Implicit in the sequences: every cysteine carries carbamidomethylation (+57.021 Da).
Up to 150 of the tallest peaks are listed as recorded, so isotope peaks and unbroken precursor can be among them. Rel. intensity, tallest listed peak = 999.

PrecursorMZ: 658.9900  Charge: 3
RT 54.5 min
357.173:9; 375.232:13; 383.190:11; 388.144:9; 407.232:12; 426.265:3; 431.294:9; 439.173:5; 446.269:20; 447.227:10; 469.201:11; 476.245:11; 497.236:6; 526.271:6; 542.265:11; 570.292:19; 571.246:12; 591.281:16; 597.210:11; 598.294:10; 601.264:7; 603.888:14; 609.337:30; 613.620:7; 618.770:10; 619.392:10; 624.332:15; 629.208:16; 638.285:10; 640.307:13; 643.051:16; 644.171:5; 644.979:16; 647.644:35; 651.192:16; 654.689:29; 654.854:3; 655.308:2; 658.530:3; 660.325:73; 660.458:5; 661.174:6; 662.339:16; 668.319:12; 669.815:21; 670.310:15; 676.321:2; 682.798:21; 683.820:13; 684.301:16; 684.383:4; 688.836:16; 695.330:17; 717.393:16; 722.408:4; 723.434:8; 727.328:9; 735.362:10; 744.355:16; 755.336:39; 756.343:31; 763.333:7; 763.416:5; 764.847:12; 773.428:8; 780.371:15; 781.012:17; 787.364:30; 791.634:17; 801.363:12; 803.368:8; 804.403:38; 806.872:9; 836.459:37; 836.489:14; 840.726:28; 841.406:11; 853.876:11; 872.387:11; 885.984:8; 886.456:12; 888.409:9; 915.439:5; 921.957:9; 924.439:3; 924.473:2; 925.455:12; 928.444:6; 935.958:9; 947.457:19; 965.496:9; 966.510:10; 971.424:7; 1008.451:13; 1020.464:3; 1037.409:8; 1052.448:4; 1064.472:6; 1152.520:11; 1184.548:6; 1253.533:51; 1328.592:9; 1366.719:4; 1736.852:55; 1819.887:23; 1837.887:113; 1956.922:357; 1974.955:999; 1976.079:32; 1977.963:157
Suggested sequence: HTEERDELENLYATVR - firm, 99%
Molecular formula: C83H131N25O31; Calculated monoisotopic mass: 1973.9443 Da; Error: +2.0 ppm; Bond coverage: 9 of 15; Source protein: Aromatic amino acid hydroxylase (Fjoh_1902, A5FIM7); Location: 490-505; Protein's organism: Flavobacterium johnsoniae; Observed mass: 1973.948 Da; Residues the ladder does not order: E4-L8, T14-R16
Ion assignments: [(1974.955, "precursor"), (1837.887, "y15"), (1736.852, "y14"), (1253.533, "b10"), (804.403, "y13++"), (836.459, "y7"), (609.337, "y5"), (1819.887, "y15-H2O"), (446.269, "y4"), (375.232, "y3"), (683.820, "b11++"), (618.770, "b10-NH3++"), (965.496, "y8"), (722.408, "y6")]

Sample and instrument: Species: Flavobacterium johnsoniae. Sample details: medium: CYE medium. Digestion: trypsin. The measurements were made on timsTOF Pro.